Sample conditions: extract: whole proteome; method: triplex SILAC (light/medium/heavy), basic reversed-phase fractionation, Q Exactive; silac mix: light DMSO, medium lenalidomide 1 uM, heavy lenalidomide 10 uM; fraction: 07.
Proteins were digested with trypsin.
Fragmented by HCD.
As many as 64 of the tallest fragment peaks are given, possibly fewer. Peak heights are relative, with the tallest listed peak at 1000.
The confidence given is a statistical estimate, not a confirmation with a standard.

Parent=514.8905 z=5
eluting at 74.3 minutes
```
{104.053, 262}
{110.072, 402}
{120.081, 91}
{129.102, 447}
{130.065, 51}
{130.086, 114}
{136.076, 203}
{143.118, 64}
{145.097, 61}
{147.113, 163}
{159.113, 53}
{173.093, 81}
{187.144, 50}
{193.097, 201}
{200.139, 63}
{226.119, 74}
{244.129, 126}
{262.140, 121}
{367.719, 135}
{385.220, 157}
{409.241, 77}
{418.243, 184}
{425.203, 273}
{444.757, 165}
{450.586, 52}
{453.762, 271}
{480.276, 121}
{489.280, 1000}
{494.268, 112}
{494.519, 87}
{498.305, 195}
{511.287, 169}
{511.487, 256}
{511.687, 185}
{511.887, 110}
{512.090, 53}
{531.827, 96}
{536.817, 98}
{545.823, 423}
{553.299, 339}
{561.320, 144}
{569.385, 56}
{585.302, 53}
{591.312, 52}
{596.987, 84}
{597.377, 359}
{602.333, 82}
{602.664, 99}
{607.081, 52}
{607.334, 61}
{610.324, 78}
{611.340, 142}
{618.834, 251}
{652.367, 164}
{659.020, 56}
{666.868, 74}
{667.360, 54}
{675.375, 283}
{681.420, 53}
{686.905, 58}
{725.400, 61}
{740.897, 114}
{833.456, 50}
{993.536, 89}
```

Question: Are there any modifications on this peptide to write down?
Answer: None.

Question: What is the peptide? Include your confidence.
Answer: RLDLVHTAALMLDKNNLVKYDK 0.99

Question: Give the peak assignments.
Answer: 104.053 -> imm M | 110.072 -> imm H | 129.102 -> y1-H2O | 130.086 -> y1-NH3 | 136.076 -> imm Y | 145.097 -> int(TA-CO) | 147.113 -> y1 | 173.093 -> int(TA) | 244.129 -> y2-H2O | 262.140 -> y2 | 367.719 -> b6 2+ | 385.220 -> b3 | 409.241 -> b7-H2O 2+ | 418.243 -> b7 2+ | 425.203 -> y3 | 444.757 -> b8-H2O 2+ | 450.586 -> y11 3+ | 453.762 -> b8 2+ | 480.276 -> b9-H2O 2+ | 489.280 -> b9 2+ | 494.268 -> y12 3+ | 498.305 -> b4 | 511.287 -> parent-H2O 5+ | 511.487 -> parent-NH3 5+ | 511.687 -> parent-NH3 5+ 13C | 511.887 -> parent-NH3 5+ 13C2 | 512.090 -> parent-NH3 5+ 13C3 | 536.817 -> b10-H2O 2+ | 545.823 -> b10 2+ | 553.299 -> y4 | 561.320 -> y9 2+ | 597.377 -> b5 | 602.333 -> b11-H2O 2+ | 602.664 -> b16 3+ | 610.324 -> y10-NH3 2+ | 611.340 -> b11 2+ | 618.834 -> y10 2+ | 652.367 -> y5 | 666.868 -> y11-NH3 2+ | 675.375 -> y11 2+ | 725.400 -> b13 2+ | 740.897 -> y12 2+ | 993.536 -> y8

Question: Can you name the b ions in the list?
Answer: b3, b4, b5, b6, b7, b8, b9, b10, b11, b13 and b16.

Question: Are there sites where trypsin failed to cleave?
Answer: 3 skipped, after R1, K14 and K19.